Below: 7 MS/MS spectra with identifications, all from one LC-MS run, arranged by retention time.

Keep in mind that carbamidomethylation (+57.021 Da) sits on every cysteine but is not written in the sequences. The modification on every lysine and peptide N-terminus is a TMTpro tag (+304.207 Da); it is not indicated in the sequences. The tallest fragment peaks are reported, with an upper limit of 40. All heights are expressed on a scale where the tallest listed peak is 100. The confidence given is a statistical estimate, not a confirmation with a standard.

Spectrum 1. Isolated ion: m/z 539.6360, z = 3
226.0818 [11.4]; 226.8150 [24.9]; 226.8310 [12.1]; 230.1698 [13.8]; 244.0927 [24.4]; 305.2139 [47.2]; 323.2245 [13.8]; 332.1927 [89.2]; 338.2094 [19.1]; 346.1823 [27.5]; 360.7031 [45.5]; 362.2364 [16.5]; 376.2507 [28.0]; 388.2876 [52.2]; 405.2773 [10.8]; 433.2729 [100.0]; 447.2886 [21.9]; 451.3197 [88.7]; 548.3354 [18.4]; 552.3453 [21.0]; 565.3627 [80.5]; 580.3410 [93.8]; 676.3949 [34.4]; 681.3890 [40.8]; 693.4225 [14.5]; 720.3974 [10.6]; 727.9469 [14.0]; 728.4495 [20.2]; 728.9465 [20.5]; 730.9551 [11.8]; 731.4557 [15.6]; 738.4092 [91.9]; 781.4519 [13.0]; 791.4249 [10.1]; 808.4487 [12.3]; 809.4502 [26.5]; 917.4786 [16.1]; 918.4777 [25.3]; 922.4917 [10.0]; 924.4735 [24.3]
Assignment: GAFTGADQNK, probability 99%
Bond coverage: 9 of 9
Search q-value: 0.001
Source protein: Transcriptional regulator (dctD, Q6MJ90)
Neutral mass: 1615.886 Da
Stretches of unproven order: none
Assignments: 433.2729 (b2), 580.3410 (b3), 738.4092 (b5), 451.3197 (y1), 565.3627 (y2), 305.2139 (cleaved tag), 681.3890 (b4), 676.3949 (y3-NH3), 809.4502 (b6), 244.0927 (internal-DQ), 924.4735 (b7), 552.3453 (a3), 548.3354 (y2-NH3), 362.2364 (b1), 693.4225 (y3), 781.4519 (a6), 808.4487 (y4), 405.2773 (a2), 720.3974 (b5-H2O)

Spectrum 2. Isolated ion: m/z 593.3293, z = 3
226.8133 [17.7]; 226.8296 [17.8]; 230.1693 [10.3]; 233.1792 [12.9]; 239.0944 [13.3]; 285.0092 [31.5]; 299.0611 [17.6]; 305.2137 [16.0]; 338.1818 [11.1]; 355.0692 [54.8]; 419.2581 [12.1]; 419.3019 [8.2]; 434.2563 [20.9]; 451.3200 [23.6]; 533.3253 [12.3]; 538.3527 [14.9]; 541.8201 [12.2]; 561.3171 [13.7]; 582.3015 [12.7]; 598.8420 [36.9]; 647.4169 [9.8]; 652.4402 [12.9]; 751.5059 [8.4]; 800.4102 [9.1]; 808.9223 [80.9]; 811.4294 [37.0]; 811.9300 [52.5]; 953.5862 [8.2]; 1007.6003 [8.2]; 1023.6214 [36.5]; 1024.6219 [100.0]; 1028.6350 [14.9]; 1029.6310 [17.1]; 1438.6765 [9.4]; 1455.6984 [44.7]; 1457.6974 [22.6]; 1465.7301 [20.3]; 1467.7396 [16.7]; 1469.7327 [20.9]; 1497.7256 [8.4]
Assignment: SEEKNPFYR, probability 90%
Bond coverage: 3 of 8
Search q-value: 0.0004
Source protein: nitrite reductase (cytochrome; ammonia-forming) (nrfA, Q6MJF3)
Neutral mass: 1776.966 Da
Stretches of unproven order: S1-K4, P6-F7, Y8-R9
Assignments: 598.8420 (b5(2+)), 305.2137 (cleaved tag), 582.3015 (y4), 541.8201 (b4(2+)), 338.1818 (y2)

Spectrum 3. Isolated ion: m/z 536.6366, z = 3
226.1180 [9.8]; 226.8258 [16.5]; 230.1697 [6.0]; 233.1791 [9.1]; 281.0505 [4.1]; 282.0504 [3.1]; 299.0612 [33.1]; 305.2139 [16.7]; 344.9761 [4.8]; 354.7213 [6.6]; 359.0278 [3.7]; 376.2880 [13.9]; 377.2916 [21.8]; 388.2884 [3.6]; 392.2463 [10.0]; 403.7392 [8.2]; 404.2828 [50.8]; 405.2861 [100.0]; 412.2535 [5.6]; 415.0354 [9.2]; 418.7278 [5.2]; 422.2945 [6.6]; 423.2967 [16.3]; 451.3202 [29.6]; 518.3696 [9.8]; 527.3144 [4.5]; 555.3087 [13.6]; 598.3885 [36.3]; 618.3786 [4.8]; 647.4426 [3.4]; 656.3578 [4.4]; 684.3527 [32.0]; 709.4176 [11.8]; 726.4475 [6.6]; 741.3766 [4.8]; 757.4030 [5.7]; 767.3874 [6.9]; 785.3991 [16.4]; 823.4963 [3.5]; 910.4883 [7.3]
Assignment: SYETPQFK, probability 99%
Bond coverage: 7 of 7
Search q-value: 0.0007
Source protein: Probable Enterochelin esterase (Bd1622, Q6MMK6)
Neutral mass: 1606.888 Da
Stretches of unproven order: none
Assignments: 598.3885 (y2), 684.3527 (b3), 451.3202 (y1), 305.2139 (cleaved tag), 785.3991 (b4), 555.3087 (b2), 709.4176 (y3-NH3), 392.2463 (b1), 403.7392 (y4-NH3(2+)), 767.3874 (b4-H2O), 726.4475 (y3), 757.4030 (a4), 412.2535 (y4(2+)), 527.3144 (a2), 656.3578 (a3), 823.4963 (y4)

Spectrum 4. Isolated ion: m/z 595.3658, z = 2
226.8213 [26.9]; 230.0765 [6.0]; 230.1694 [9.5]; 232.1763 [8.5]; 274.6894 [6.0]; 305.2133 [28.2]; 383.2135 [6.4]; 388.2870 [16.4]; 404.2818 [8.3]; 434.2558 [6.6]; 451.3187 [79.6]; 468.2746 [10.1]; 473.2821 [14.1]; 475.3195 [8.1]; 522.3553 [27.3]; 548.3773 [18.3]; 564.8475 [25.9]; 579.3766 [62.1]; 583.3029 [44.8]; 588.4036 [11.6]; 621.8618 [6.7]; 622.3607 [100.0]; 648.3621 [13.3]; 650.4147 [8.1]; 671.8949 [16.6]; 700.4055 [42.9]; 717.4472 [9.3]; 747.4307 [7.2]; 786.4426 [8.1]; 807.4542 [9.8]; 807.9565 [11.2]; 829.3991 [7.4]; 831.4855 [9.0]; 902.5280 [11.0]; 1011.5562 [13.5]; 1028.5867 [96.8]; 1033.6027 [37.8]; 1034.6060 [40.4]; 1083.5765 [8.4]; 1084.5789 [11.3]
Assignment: VAIENALR, probability 90%
Bond coverage: 6 of 7
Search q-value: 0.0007
Source protein: Helicase (hrpB, Q6MIP3)
Neutral mass: 1188.717 Da
Stretches of unproven order: L7-R8
Assignments: 305.2133 (cleaved tag), 473.2821 (y4), 588.4036 (b3), 902.5280 (b6), 717.4472 (b4), 831.4855 (b5), 404.2818 (b1), 786.4426 (y7), 475.3195 (b2)

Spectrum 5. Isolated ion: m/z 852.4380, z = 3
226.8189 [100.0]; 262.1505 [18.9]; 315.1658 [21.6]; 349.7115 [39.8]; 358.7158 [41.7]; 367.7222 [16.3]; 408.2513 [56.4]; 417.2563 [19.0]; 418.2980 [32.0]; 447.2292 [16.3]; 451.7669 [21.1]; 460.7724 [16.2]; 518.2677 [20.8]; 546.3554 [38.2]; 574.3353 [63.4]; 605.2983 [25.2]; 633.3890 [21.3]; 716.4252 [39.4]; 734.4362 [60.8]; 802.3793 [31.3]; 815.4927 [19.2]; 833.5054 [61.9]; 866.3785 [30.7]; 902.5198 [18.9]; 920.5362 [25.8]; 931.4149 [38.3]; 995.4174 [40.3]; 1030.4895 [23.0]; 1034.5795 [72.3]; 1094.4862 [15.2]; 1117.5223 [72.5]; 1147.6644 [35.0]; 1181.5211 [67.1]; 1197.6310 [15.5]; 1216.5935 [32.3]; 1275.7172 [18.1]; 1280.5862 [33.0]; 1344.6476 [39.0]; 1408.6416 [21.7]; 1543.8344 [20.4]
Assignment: LQSTVSNIQVSVENM(ox)SAANSR, probability 99%
Bond coverage: 17 of 20
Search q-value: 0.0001
Source protein: Flagellin (flaA, Q6MQQ2)
Neutral mass: 2554.292 Da
Stretches of unproven order: N14-M15, A18-N19, S20-R21
Assignments: 1117.5223 (y11-CH4SO), 1034.5795 (b7), 1181.5211 (y11), 833.5054 (b5), 734.4362 (b4), 995.4174 (y9), 716.4252 (b4-H2O), 1344.6476 (y13-CH4SO), 546.3554 (b2), 1147.6644 (b8), 1280.5862 (y12), 1216.5935 (y12-CH4SO), 418.2980 (b1), 802.3793 (y8-CH4SO), 866.3785 (y8), 920.5362 (b6), 605.2983 (y6), 1030.4895 (y10-CH4SO), 1408.6416 (y13), 315.1658 (internal-SNI), 633.3890 (b3), 518.2677 (y5), 815.4927 (b5-H2O), 262.1505 (y2), 902.5198 (b6-H2O), 1275.7172 (b9), 447.2292 (y4), 1094.4862 (y10)

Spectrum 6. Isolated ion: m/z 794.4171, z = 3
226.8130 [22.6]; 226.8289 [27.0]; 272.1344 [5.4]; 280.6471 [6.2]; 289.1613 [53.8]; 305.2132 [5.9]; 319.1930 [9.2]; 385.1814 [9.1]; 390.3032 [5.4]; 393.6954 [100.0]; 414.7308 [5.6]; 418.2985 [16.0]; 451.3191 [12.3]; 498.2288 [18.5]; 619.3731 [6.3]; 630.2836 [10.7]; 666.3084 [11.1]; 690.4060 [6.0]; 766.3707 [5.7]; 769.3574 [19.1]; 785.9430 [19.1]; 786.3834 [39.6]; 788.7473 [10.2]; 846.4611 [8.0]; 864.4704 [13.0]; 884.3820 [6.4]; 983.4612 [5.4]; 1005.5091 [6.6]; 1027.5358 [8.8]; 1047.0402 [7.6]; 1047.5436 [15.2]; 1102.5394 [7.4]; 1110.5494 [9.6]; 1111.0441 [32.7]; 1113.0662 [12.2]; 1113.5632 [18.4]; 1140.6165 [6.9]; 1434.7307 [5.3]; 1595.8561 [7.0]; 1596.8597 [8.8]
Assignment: ISNASSYIQLVDPERDNR, probability 99%
Bond coverage: 10 of 17
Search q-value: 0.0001
Source protein: Uncharacterized protein (Bd0485, Q6MQI1)
Neutral mass: 2380.229 Da
Stretches of unproven order: S2-N3, L10-D12, P13-E14, R15-D16, N17-R18
Assignments: 393.6954 (y6(2+)), 289.1613 (y2), 786.3834 (y6), 769.3574 (y6-NH3), 498.2288 (internal-DPER), 1113.5632 (y9), 418.2985 (b1), 1047.5436 (b16(2+) M+1), 864.4704 (b6), 788.7473 (prec-NH3(3+)), 385.1814 (y6-NH3(2+)), 1596.8597 (b12 M+1), 1027.5358 (b7), 846.4611 (b6-H2O), 1047.0402 (b16(2+)), 1595.8561 (b12), 1140.6165 (b8), 884.3820 (y7-NH3), 619.3731 (b3), 280.6471 (y4(2+)), 690.4060 (b4), 305.2132 (cleaved tag), 983.4612 (y8-NH3), 272.1344 (y2-NH3), 390.3032 (a1)

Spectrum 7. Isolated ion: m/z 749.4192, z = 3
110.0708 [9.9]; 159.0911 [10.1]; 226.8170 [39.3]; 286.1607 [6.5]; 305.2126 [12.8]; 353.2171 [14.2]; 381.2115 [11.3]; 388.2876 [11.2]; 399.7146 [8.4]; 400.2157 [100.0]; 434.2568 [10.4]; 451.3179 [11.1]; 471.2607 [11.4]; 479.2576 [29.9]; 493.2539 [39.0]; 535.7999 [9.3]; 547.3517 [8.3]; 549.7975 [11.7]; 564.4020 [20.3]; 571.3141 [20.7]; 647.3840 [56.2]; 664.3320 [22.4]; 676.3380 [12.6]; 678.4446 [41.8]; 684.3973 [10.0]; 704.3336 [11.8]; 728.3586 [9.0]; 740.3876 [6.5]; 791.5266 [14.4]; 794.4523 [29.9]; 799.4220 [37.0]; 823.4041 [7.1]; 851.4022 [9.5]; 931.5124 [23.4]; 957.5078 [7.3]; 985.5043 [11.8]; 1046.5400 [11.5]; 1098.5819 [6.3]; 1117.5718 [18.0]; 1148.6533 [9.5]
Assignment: EHLDWINDQINKL, probability 99%
Bond coverage: 10 of 12
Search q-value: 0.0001
Source protein: Putative protease (Bd1541, Q6MMT2)
Neutral mass: 2245.236 Da
Stretches of unproven order: N7-D8, K12-L13
Assignments: 400.2157 (b4(2+)), 678.4446 (y3), 493.2539 (b5(2+)), 799.4220 (b4), 664.3320 (b8(2+)), 571.3141 (b2), 564.4020 (y2), 791.5266 (y4), 305.2126 (cleaved tag), 985.5043 (b5), 549.7975 (b6(2+)), 434.2568 (b1), 159.0911 (Imm-W), 684.3973 (b3), 110.0708 (Imm-H), 1148.6533 (y7), 728.3586 (b9(2+)), 547.3517 (internal-NK), 957.5078 (a5), 286.1607 (b2(2+)), 1098.5819 (b6)

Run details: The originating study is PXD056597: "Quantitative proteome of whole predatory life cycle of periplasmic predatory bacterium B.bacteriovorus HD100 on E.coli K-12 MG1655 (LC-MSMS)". The origin of the sample is Bdellovibrio bacteriovorus HD100. Recorded for this sample: strain: HD100 and K-12 MG1655; material: cell pellet; genotype: wild type; medium: Ca/HEPES buffer. Peptides were generated by digestion with trypsin. Spectra were acquired on Orbitrap Fusion Lumos.